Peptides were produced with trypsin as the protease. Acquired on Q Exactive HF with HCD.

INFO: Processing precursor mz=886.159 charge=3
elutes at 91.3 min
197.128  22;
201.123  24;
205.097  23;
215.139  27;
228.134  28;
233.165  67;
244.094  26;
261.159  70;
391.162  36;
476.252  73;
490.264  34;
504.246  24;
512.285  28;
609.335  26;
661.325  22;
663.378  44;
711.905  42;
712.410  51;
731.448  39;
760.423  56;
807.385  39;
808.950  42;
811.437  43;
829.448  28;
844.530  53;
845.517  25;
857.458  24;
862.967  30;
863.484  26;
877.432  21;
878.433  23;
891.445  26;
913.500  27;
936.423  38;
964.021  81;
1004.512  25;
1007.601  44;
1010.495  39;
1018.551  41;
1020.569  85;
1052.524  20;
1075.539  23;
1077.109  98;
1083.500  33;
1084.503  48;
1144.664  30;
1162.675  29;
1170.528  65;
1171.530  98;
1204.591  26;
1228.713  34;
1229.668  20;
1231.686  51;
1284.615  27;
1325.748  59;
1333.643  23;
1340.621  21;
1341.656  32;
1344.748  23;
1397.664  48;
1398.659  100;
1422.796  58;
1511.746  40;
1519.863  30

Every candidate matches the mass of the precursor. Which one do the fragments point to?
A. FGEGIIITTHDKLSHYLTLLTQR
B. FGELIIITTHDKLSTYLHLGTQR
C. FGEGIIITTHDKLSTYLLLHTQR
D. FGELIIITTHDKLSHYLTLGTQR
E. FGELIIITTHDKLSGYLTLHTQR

A

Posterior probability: 0.99
Fragment matches:
- b2, 205.097
- int. GEG, 244.094
- b4, 391.162
- a5, 476.252
- b5, 504.246
- b7-H2O, 712.410
- y6, 731.448
- y7, 844.530
- y14++, 862.967
- y15++, 913.500
- y16++, 964.021
- y8, 1007.601
- y17++, 1020.569
- y18++, 1077.109
- y9, 1144.664
- y10, 1231.686
- y11, 1344.748